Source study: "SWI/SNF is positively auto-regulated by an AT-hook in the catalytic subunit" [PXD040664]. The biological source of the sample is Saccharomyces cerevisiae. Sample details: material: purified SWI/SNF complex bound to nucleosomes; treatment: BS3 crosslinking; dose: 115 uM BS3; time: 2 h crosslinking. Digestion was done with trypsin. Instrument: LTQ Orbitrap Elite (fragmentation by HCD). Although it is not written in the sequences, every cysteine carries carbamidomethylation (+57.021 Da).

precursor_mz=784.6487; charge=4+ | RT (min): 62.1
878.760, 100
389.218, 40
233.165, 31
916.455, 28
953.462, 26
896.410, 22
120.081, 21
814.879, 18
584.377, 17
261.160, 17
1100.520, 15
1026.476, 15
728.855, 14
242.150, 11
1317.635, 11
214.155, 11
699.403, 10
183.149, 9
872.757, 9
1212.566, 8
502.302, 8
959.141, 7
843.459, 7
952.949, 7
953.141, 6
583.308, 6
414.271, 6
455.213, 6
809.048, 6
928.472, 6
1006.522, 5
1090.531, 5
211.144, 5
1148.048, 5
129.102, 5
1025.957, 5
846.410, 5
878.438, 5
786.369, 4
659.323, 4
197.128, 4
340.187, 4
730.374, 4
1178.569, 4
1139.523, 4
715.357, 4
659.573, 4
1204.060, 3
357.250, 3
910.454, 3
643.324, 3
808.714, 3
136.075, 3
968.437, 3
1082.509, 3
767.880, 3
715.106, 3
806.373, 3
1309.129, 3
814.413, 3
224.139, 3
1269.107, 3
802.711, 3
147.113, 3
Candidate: FLQLPIEDKFLYGDGNGKGDNDN[+0.9840]GLGPLK
Reliability: 0.98
Mods: deamidation on N23
Intensity explained: 81%
Backbone bonds with an ion: 20 of 28
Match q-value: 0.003
Source protein: SWI/SNF complex subunit SWI3 (SWI3, P32591)
Species: Saccharomyces cerevisiae
Residues the ladder does not order: F1-L2, K9-F10, G15-N16, G17-K18, G19-D20, N21-D22, G24-L25, P27-L28
Fragment assignments: 120.081 = imm F | 129.102 = y1-18 | 136.075 = imm Y | 147.113 = y1 | 183.149 = internal LP-28 | 211.144 = internal LP | 214.155 = internal LQ-28 | 233.165 = a2 | 242.150 = internal LQ | 261.160 = b2 | 340.187 = internal PIE | 357.250 = y3 | 389.218 = b3 | 414.271 = y4 | 455.213 = internal PIED | 502.302 = b4 | 583.308 = internal PIEDK | 584.377 = y6 | 643.324 = y13(2+) | 699.403 = y7 | 728.855 = y15(2+) | 730.374 = internal PIEDKF | 786.369 = y16(2+) | 808.714 = y23(3+) | 809.048 = y23(3+) M+1 | 814.879 = y17(2+) | 846.410 = y24(3+) | 878.760 = y25(3+) | 896.410 = y18(2+) | 910.454 = y9-18 | 916.455 = y26(3+) | 928.472 = y9 | 952.949 = y19(2+) | 959.141 = y27(3+) | 1082.509 = y11-18 | 1090.531 = y21(2+) | 1100.520 = y11 | 1139.523 = y22-17(2+) | 1148.048 = y22(2+) | 1204.060 = y23-17(2+) | 1212.566 = y23(2+) | 1269.107 = y24(2+) | 1309.129 = y25-17(2+) | 1317.635 = y25(2+)